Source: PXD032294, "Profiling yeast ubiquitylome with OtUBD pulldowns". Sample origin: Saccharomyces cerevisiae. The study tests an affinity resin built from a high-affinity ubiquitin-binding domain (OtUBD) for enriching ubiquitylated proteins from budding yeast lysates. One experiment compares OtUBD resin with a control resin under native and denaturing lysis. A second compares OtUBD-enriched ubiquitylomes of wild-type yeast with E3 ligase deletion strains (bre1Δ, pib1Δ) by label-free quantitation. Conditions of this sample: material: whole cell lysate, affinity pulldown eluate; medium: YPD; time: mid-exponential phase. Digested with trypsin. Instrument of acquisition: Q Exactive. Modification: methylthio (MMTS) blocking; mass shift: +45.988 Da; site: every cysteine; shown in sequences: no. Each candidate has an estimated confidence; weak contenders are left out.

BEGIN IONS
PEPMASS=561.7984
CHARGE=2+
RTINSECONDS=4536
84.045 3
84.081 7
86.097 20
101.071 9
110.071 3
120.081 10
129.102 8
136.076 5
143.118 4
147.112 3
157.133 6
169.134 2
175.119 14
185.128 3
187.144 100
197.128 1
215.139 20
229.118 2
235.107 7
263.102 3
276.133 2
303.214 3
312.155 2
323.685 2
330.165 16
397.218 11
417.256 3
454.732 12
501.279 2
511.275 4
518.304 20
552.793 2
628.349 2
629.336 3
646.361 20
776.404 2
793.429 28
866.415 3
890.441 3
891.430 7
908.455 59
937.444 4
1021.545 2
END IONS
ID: TLDFQTNKR (99%)
Modifications: none | Formula: C48H79N15O16 | Calculated monoisotopic mass: 1121.5829 Da | Error: -0.6 ppm | Explained intensity: 91% | Bond coverage: 8 of 8 | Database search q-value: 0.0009 | Observed mass: 1121.582 Da | Order taken from the database: none
Labelled peaks: y1 +R at 175.119 | y2 +K at 303.214 | y3 +N at 417.256 | y4 +T at 518.304 | y5 +Q at 646.361 | y5++ at 323.685 | y6 +F at 793.429 | y6++ at 397.218 | y7 +D at 908.455 | y7++ at 454.732 | y8 +L at 1021.545 | y8++ at 511.275 | b2 +TL at 215.139 | b3 +D at 330.165 | y4-NH3 at 501.279 | y5-H2O at 628.349 | y5-NH3 at 629.336 | y6-NH3 at 776.404 | y7-H2O at 890.441 | y7-NH3 at 891.430 | b2-H2O at 197.128 | b3-H2O at 312.155 | a2 at 187.144 | precursor-H2O++ at 552.793 | internal LD at 229.118 | internal DF-CO at 235.107 | internal DF at 263.102 | internal FQ at 276.133 | imm Q-NH3 at 84.045 | imm K-NH3 at 84.081 | imm L/I at 86.097 | imm Q at 101.071 | imm F at 120.081